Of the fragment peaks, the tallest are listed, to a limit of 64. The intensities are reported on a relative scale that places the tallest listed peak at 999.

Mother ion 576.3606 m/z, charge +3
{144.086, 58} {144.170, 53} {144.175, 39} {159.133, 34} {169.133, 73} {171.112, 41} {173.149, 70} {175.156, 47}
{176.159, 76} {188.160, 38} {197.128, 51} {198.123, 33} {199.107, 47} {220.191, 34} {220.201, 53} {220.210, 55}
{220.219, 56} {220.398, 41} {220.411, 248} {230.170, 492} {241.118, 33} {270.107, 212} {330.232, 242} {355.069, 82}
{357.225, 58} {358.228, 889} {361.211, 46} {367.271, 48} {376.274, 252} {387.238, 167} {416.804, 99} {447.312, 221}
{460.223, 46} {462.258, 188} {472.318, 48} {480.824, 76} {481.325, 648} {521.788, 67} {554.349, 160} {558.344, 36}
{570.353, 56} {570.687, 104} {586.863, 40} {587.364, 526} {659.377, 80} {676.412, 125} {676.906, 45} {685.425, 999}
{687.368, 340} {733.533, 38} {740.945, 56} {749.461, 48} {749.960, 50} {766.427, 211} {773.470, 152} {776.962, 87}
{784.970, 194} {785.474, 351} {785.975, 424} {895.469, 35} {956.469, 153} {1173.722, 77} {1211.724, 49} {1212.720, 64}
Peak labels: 376.274: y1, 733.533: y2, 367.271: y2++, 416.804: y3++, 481.325: y4++, 1173.722: y6, 587.364: y6++, 685.425: y8++, 358.228: b1, 554.349: b3, 766.427: b5, 895.469: b6, 472.318: y4-H2O++, 676.906: y8-NH3++, 330.232: a1, 570.353: prec-H2O+++, 570.687: prec-NH3+++, 169.133: int. PV-CO, 197.128: int. PV, 230.170: cleaved tag
Putative IDs:
1. [TMT6plex]-QPVPDEVK[TMT6plex]K[TMT6plex], near certain, 99%
Modified residues: a TMT 6/10/11-plex tag on the N-terminus, a TMT 6/10/11-plex tag on K8 and a TMT 6/10/11-plex tag on K9; Elemental formula: C70[13C]12H138N15[15N]3O21; Mass error: +0.1 ppm; Matched intensity: 53%; Bond coverage: 6 of 8; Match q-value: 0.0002; Measured neutral mass: 1726.060 Da; Residues whose order the peaks leave open: P2-V3, P4-D5

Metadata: The sample under study is from Oceanidesulfovibrio marinus. Cells lysed by sonication in 8 M urea; reduced, alkylated, trypsin digested; TMT labelled, pooled; high-pH reverse-phase fractionation; nanoLC-MS/MS on Q Exactive Plus, NSI positive mode, data-dependent acquisition. Recorded for this sample: run type: fraction series; strain: CS1; material: cells. Digestion enzyme: trypsin. Instrument: Q Exactive Plus; fragmentation: HCD.